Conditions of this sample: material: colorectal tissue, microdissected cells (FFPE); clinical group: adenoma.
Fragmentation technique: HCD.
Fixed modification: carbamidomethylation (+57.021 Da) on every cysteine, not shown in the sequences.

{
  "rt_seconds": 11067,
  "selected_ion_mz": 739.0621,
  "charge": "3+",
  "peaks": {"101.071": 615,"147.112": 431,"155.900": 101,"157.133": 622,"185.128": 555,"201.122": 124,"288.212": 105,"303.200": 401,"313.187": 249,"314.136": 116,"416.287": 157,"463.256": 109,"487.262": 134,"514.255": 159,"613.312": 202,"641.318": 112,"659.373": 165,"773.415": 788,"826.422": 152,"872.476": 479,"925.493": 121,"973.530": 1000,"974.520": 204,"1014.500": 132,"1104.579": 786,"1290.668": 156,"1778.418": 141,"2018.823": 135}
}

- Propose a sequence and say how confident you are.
  AIQPDTSLVSVMTVNNEIGVK - 99%

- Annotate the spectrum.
  y1 147.112
y3 303.200
y4 416.287
y6 659.373
y7 773.415
y8 872.476
y9 973.530
y9++ 487.262
y10 1104.579
y12 1290.668
b2 185.128
b3 313.187
b8 826.422
b9 925.493
a2 157.133
SL internal 201.122
PDT internal 314.136
imm Q 101.071

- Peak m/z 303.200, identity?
  For m/z 303.200, the assignment is y3: the last 3 residues (GVK), charge 1+.